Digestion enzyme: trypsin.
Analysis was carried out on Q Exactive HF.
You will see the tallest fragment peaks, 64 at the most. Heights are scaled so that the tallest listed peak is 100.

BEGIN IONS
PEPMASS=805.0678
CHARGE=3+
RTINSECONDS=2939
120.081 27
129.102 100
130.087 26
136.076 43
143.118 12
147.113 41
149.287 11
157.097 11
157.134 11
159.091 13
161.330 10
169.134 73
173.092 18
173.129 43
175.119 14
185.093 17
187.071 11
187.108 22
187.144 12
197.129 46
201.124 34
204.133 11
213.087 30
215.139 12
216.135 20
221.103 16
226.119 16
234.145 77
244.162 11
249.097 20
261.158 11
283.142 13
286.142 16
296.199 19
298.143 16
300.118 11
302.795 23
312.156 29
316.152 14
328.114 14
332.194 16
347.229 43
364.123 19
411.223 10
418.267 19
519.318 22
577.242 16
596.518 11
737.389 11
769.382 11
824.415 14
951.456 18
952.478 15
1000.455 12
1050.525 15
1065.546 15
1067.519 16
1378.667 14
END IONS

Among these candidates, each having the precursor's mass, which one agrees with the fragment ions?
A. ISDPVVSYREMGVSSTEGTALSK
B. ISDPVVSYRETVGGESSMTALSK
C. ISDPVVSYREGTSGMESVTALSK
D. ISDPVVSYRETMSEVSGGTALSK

ISDPVVSYRETVGGESSMTALSK, choice B. A count of matched b and y ions gives 8 for A, 11 for B, 8 for C and 9 for D.

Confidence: 99%
Labelled peaks:
mz,ion
147.113,y1
234.145,y2
347.229,y3
418.267,y4
519.318,y5
737.389,y7
824.415,y8
1067.519,y11
951.456,y18²⁺
201.124,b2
316.152,b3
129.102,y1-H2O
130.087,y1-NH3
216.135,y2-H2O
1378.667,y14-H2O
298.143,b3-H2O
173.129,a2
296.199,int(PVV)
300.118,int(SDP)
312.156,int(DPV)
411.223,int(DPVV)
136.076,Imm-Y